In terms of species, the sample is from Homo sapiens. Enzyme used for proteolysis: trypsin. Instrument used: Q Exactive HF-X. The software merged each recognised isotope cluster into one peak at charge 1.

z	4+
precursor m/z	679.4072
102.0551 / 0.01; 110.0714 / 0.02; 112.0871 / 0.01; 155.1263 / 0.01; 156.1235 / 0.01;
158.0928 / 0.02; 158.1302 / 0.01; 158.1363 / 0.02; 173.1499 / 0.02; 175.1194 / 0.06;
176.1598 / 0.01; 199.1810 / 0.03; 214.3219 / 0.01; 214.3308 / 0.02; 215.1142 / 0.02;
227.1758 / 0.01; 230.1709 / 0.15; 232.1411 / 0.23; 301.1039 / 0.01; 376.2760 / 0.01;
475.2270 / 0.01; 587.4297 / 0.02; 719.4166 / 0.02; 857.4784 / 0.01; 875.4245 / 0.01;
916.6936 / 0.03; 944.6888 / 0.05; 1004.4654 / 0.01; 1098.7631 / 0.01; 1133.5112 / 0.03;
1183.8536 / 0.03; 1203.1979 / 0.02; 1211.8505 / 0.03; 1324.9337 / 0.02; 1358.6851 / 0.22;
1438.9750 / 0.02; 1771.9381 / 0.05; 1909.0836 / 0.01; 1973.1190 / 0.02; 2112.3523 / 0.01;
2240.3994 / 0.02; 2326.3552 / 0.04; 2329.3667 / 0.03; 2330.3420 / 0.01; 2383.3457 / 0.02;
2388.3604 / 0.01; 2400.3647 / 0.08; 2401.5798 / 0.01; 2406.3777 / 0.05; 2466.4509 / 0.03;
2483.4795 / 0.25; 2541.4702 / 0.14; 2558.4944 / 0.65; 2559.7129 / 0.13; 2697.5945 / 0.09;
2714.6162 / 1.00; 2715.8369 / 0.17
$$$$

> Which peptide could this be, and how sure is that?
(tmt)-K(tmt)K(tmt)PGLLNSNNK(tmt)EQDGR [high, 99%]

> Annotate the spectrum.
102.0551  imm E
112.0871  imm R-NH3
158.0928  y1-NH3
175.1194  y1
215.1142  y2-NH3
230.1709  cleaved tag
232.1411  y2
475.2270  y4
587.4297  b1
916.6936  a2
944.6888  b2
1098.7631  b4
1183.8536  a5
1211.8505  b5
1324.9337  b6
1438.9750  b7
2240.3994  b12
2466.4509  b14-NH3
2483.4795  b14
2714.6162  p

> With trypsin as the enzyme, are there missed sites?
The enzyme failed to cut after K1 and K11, giving a count of 2.

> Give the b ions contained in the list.
b1, b2, b4, b5, b6, b7, b12 and b14.